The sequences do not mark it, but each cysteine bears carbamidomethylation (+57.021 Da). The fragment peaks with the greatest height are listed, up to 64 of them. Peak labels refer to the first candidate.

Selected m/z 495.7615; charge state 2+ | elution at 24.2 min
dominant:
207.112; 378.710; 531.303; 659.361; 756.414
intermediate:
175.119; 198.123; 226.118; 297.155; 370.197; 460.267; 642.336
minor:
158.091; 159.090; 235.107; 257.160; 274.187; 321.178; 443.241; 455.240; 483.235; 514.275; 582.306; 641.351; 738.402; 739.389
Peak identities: 158.091: y1-NH3, 159.090: imm W, 175.119: y1, 198.123: PQ-CO internal, 207.112: a2, 226.118: PQ internal, 235.107: b2, 257.160: y2-NH3, 274.187: y2, 297.155: PQA internal, 370.197: y6-NH3++, 378.710: y6++, 443.241: y3-NH3, 460.267: y3, 483.235: PQAW internal, 514.275: y4-NH3, 531.303: y4, 582.306: PQAWV internal, 642.336: y5-NH3, 659.361: y5, 739.389: y6-NH3, 756.414: y6
First choice: AYPQAWVR
Confidence in the match: 0.99
Could also be: none
Modified residues: none; Theoretical neutral mass: 989.5083 Da; Precursor error: +0.1 ppm; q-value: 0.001; Protein: Ribulose bisphosphate carboxylase small subunit (Q8SAQ3); Residues: 52-59; Residues the ladder does not order: A1-Y2

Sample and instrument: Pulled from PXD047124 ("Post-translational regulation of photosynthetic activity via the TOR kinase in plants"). The sample was taken from Nicotiana benthamiana. Protease for the digest: trypsin. Tandem mass spectra were obtained on Q Exactive by means of HCD fragmentation.